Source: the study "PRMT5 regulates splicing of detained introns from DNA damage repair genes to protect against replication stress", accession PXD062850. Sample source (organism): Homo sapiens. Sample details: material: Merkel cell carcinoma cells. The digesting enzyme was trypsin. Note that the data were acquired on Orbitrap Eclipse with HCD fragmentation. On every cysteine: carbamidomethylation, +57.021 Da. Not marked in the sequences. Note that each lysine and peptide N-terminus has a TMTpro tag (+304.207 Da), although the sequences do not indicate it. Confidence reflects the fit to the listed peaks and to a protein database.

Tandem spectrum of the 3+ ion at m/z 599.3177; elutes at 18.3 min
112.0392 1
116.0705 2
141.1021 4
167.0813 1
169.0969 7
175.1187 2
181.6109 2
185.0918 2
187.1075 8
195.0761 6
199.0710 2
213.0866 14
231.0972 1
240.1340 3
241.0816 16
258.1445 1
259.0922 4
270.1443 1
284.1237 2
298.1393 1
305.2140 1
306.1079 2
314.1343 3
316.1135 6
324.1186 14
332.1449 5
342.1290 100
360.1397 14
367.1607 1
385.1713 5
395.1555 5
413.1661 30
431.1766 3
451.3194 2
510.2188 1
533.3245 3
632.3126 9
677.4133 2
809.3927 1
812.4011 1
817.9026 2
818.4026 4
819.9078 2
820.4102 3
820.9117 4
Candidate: unidentified
Observed mass: 1794.931 Da